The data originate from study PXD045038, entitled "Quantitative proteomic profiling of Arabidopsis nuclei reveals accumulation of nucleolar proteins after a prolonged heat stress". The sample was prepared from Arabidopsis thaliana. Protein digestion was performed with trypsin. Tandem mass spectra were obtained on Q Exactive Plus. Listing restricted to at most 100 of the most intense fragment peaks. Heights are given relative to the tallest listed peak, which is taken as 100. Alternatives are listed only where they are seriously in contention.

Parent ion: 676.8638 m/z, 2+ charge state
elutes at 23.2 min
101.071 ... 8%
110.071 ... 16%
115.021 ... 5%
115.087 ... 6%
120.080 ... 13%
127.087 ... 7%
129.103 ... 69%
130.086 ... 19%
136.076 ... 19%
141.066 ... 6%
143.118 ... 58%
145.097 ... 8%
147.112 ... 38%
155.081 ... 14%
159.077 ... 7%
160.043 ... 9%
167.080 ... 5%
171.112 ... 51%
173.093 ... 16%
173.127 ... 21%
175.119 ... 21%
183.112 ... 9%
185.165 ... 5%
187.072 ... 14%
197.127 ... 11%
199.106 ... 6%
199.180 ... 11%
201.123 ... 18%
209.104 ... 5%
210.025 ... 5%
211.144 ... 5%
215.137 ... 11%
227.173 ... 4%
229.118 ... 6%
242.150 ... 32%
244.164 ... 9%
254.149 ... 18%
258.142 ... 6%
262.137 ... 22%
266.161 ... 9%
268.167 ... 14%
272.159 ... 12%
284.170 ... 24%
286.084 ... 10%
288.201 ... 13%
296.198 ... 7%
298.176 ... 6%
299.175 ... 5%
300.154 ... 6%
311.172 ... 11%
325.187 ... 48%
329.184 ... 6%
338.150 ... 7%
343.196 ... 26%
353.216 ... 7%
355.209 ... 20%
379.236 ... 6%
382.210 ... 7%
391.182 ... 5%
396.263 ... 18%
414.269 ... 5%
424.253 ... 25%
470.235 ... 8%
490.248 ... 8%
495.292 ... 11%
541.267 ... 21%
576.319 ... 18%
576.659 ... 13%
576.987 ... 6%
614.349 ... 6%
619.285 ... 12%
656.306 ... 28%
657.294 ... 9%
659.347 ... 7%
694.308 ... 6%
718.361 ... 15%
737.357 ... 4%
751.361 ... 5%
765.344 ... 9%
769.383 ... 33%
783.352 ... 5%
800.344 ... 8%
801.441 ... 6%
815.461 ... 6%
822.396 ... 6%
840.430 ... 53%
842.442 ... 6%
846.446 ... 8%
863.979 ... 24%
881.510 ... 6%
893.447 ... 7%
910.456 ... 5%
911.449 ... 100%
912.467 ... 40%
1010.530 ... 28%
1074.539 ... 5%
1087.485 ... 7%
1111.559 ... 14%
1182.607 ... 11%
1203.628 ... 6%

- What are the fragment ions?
    147.112 y1 +K
  284.170 y2 +H
  355.209 y3 +A
  470.235 y4 +D
  541.267 y5 +A
  656.306 y6 +D
  769.383 y7 +I
  840.430 y8 +A
  911.449 y9 +A
  1010.530 y10 +V
  1111.559 y11 +T
  1182.607 y12 +A
  171.112 b2 +GI
  242.150 b3 +A
  343.196 b4 +T
  129.103 y1-H2O
  130.086 y1-NH3
  266.161 y2-H2O
  751.361 y7-H2O
  822.396 y8-H2O
  893.447 y9-H2O
  325.187 b4-H2O
  424.253 b5-H2O
  495.292 b6-H2O
  143.118 a2
  145.097 internal-AT-CO
  155.081 internal-AT-H2O
  159.077 internal-DA-CO
  173.093 internal-AT
  173.127 internal-TV-CO
  183.112 internal-TV-H2O
  187.072 internal-DA
  201.123 internal-TV
  209.104 internal-AH
  229.118 internal-ID
  254.149 internal-ATV-H2O
  272.159 internal-ATV
  300.154 internal-AID
  110.071 immonium H

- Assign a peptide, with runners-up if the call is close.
  GIATVAAIDADAHK
How sure: 0.99
Alternative assignments: none in contention

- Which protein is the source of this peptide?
  Protein disulfide-isomerase like 2-2 (PDIL2-2, Q9MAU6), residues 81 to 94; the same sequence is also encoded elsewhere (other genes: 3).

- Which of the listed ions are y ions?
  y1, y2, y3, y4, y5, y6, y7, y8, y9, y10, y11 and y12.

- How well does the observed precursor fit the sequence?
  The mass error is +2.6 ppm, as the calculated m/z is 676.8621.

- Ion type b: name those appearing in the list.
  b2, b3 and b4.